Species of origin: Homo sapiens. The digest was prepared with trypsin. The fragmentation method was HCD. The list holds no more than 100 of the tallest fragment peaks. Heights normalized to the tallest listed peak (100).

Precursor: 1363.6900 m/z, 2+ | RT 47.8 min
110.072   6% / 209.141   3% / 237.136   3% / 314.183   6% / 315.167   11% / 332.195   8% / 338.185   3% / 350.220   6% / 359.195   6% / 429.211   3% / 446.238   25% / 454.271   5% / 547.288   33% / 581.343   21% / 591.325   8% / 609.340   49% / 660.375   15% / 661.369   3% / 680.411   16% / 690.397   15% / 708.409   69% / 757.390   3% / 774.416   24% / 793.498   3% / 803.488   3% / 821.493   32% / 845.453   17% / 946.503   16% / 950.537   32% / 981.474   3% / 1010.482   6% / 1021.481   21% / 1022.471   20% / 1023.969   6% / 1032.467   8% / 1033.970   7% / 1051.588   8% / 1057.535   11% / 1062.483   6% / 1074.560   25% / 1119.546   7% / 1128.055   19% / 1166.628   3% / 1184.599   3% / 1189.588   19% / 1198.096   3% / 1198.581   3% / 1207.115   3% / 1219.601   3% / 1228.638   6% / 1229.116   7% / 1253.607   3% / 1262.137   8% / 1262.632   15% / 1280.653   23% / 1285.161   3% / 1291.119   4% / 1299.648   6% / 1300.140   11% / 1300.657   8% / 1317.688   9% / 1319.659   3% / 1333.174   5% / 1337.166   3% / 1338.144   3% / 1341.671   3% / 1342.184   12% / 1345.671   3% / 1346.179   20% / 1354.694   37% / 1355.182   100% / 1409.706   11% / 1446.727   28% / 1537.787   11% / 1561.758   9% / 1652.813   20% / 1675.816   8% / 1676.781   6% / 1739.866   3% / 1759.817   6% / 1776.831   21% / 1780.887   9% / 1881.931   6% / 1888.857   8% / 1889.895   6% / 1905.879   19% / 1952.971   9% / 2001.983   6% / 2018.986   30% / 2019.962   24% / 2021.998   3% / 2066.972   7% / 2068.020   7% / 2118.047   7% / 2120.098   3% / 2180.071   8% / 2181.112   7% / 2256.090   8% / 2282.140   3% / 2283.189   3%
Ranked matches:
#1 ASLSLHVLETNDEKDQTANLTNQGK | 0.99
Theoretical neutral mass: 2725.3519 Da
Share of listed intensity explained: 76%
Bond coverage: 20 of 24
Protein's organism: Homo sapiens
Interpreted peaks: 110.072 = H immonium | 209.141 = internal HV-CO | 237.136 = internal HV | 314.183 = y3-H2O | 315.167 = y3-NH3 | 332.195 = y3 | 338.185 = internal SLH | 350.220 = internal LHV | 359.195 = b4 | 429.211 = y4-NH3 | 446.238 = y4 | 454.271 = b5-H2O | 547.288 = y5 | 581.343 = a6 | 591.325 = b6-H2O | 609.340 = b6 | 660.375 = y6 | 680.411 = a7 | 690.397 = b7-H2O | 708.409 = b7 | 757.390 = y7-NH3 | 774.416 = y7 | 793.498 = a8 | 803.488 = b8-H2O | 821.493 = b8 | 845.453 = y8 | 946.503 = y9 | 950.537 = b9 | 1051.588 = b10 | 1057.535 = y10-NH3 | 1074.560 = y10 | 1119.546 = y20-NH3 2+ | 1128.055 = y20 2+ | 1184.599 = y21 2+ | 1189.588 = y11 | 1198.096 = b22 2+ | 1219.601 = y22-NH3 2+ | 1253.607 = b23-NH3 2+ | 1262.137 = b23 2+ | 1262.632 = b23 2+ isotope | 1280.653 = b12 | 1300.657 = y12-NH3 | 1317.688 = y12 | 1319.659 = y24-NH3 2+ | 1354.694 = prec-H2O 2+ | 1355.182 = prec-NH3 2+ | 1409.706 = b13 | 1446.727 = y13 | 1537.787 = b14 | 1561.758 = y14 | 1652.813 = b15 | 1759.817 = y16-NH3 | 1780.887 = b16 | 1881.931 = b17 | 1888.857 = y17-NH3 | 1905.879 = y17 | 1952.971 = b18 | 2018.986 = y18 | 2118.047 = y19